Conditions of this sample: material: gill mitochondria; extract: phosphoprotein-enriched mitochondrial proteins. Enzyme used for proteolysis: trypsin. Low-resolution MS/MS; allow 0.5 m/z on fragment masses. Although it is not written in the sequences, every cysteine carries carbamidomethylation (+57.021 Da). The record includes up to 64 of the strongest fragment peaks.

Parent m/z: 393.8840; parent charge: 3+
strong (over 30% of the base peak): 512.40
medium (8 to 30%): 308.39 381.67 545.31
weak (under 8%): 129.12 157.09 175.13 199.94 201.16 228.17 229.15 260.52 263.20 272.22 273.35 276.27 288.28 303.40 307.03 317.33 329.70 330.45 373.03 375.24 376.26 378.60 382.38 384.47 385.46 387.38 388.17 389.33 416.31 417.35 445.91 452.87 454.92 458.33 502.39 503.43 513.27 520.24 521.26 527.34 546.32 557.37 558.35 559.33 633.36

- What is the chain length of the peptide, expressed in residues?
  It contains 10 residues.

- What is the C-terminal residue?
  R, arginine.

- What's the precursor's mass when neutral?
  Using (m/z − 1.00728) × 3, the mass is 1178.630 Da.

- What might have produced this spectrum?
  1) GVDYDKLITR (prob. 99%)

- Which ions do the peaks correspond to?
  y2 at 276.27 | y4 at 502.39 | y7++ at 454.92 | y8++ at 512.40 | b8++ at 452.87 | a2 at 129.12

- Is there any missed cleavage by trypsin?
  1 (after K6).

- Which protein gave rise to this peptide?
  Tryptophan--tRNA ligase, cytoplasmic (A0A8W8L106), residues 37 to 46; number of other genes with the same peptide: 3.

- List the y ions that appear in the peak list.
  y2, y4, y7 and y8.

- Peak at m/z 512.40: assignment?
  At m/z 512.40 the ion is y8++, which denotes the last 8 residues (DYDKLITR), charge 2+.